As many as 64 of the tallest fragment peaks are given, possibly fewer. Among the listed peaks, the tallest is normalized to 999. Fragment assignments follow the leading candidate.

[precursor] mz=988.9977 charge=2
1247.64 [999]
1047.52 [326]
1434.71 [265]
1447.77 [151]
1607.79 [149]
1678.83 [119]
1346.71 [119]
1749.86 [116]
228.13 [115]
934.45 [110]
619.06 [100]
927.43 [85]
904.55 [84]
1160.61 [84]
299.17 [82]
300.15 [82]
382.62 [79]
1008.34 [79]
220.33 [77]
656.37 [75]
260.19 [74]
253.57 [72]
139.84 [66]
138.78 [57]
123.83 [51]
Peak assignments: {"b2": 228.13, "b3": 299.17, "y8": 934.45, "y9": 1047.52, "y10": 1160.61, "y11": 1247.64, "y12": 1346.71, "y13": 1447.77, "y14": 1607.79, "y15": 1678.83, "y16": 1749.86}
Rank 1: VQAAC(+57.02)TVSLLETAQC(+57.02)VAR (secure)
Formula: C81H141N25O28S2
Theoretical neutral mass: 1975.9819 Da
Error: -0.5 ppm
Bonds covered: 9 of 17
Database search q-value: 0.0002
Source protein: EIF-2-alpha kinase activator GCN1 (LOC113504678, A0A7E5WRW0)
Residues: 1116-1133
Protein's organism: Trichoplusia ni
Measured neutral mass: 1975.981 Da

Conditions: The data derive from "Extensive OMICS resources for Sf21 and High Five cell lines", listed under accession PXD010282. The study's record names Spodoptera frugiperda and Trichoplusia ni. Sample conditions: strain: High Five; material: cells; extract: tryptic peptides, high pH reversed-phase prefractionated; method: MaxQuant Andromeda peak list, HCD FTMS. The proteins were cleaved with trypsin. These are deconvoluted peaks, so an ion of higher charge, the precursor included, can appear at its 1+ m/z.